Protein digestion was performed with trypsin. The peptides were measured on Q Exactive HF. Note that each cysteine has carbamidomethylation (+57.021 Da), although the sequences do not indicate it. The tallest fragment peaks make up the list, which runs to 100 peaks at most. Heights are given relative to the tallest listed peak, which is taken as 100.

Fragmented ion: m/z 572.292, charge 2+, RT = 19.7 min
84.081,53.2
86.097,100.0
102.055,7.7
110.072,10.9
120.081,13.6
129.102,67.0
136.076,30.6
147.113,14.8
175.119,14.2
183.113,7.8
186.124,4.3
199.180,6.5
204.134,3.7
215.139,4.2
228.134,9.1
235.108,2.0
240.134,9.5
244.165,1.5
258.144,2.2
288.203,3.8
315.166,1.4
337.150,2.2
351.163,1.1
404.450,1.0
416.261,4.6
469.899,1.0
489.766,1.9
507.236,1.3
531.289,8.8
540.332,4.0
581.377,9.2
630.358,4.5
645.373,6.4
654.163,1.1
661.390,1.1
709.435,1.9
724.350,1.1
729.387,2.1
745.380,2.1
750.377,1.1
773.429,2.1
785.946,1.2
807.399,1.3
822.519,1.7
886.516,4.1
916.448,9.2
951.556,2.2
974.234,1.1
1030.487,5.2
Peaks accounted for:
- y(1) +R, 175.119
- y(2) +I, 288.203
- y(3) +Q, 416.261
- y(4) +D, 531.289
- y(5) +V, 630.358
- y(6) +D, 745.380
- y(8) +GN, 916.448
- y(9) +N, 1030.487
- b(2) +IN, 228.134
- y(9)-NH3++, 507.236
- imm L/I, 86.097
Assignment: INGNDVDQIR
Probability correct: 99%
Other contenders: nothing close
Molecular formula: C46H78N16O18
Intensity explained: 36%
Neutral mass: 1142.569 Da